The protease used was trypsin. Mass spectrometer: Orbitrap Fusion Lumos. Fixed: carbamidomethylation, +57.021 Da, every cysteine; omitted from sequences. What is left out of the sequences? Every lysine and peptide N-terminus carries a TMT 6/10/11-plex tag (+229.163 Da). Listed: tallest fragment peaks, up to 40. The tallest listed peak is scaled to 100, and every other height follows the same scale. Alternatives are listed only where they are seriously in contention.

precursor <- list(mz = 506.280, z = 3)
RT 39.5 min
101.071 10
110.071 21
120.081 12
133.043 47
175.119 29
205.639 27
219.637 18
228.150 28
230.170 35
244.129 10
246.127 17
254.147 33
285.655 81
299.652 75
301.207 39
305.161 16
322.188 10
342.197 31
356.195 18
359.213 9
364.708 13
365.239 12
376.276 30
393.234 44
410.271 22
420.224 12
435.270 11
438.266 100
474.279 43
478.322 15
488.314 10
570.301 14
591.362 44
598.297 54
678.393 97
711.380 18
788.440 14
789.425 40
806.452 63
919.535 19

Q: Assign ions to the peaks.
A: y1+ +R 175.119; y2+ +F 322.188; y3+ +L 435.270; y5+ +GV 591.362; y6+ +S 678.393; y7+ +Q 806.452; y8+ +L 919.535; b1+ +A 301.207; b2+ +H 438.266; b2++ 219.637; b3+ +C 598.297; b3++ 299.652; b4+ +L 711.380; b4++ 356.195; b5++ +Q 420.224; y2-NH3+ 305.161; y7-H2O+ 788.440; y7-NH3+ 789.425; a2+ 410.271; a3+ 570.301; int SGV 244.129; imm. Q 101.071; imm. H 110.071; imm. F 120.081; imm. C(cam) 133.043; intact tag 230.170

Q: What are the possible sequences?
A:
1. AHCLQSGVLFR - 99%